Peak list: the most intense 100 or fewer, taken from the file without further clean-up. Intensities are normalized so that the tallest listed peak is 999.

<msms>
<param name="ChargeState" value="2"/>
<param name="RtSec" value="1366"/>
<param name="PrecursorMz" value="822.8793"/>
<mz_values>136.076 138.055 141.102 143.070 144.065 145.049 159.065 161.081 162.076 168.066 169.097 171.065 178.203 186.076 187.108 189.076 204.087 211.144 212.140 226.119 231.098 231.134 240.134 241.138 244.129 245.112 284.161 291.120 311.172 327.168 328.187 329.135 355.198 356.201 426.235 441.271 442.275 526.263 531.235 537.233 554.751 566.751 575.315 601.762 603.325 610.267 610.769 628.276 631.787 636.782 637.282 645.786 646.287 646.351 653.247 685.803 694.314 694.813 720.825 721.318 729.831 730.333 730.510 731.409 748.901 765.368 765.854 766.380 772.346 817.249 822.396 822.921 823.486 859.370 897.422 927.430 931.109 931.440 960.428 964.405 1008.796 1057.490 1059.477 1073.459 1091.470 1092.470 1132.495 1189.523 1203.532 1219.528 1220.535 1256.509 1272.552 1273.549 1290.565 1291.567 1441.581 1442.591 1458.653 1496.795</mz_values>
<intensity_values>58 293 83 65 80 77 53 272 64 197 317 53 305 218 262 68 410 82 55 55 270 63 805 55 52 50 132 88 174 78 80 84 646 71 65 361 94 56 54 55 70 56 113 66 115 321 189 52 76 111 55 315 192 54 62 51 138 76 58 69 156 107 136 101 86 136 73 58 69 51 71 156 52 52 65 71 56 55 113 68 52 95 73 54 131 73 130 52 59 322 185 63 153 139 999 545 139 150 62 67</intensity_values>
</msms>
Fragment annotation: 187.11: y2 +AP, 355.20: y4 +PA, 426.24: y5 +A, 327.17: b4, 772.35: b8, 960.43: b10 +ST, 1091.47: b11 +M, 1219.53: b12 +Q, 610.27: b12++, 1290.57: b13 +A, 645.79: b13++, 694.31: b14++ +P, 1458.65: b15 +A, 729.83: b15++, 169.10: y2-H2O, 240.13: y3-H2O, 1073.46: b11-H2O, 537.23: b11-H2O++, 1272.55: b13-H2O, 636.78: b13-H2O++, 685.80: b14-NH3++, 720.83: b15-H2O++, 721.32: b15-NH3++, 226.12: internal GPA, 311.17: internal APAA, 241.14: y3-H2O iso1, 356.20: y4 iso1, 610.77: b12++ iso1, 637.28: b13-H2O++ iso1, 646.29: b13++ iso1, 694.81: b14++ iso1, 730.33: b15++ iso1, 1092.47: b11 iso1, 1220.54: b12 iso1, 1273.55: b13-H2O iso1, 1291.57: b13 iso1
Leading candidate: TGPASKDDSTMQAPAAP
Posterior probability: 0.99
Not ruled out: none in contention
Theoretical neutral mass: 1643.7461 Da
Matched intensity: 52%
Bond coverage: 8 of 16
Measured neutral mass: 1643.744 Da
Order taken from the database: T1-A4, S5-D8, S9-T10, A16-P17

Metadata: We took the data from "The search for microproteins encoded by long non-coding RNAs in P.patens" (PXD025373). Organism of origin: Physcomitrium patens. Experimental condition: material: gametophore; extract: endogenous peptides. Was there a digestion step? No, the peptides were measured without protease treatment. Data were collected with HCD fragmentation on Q Exactive HF.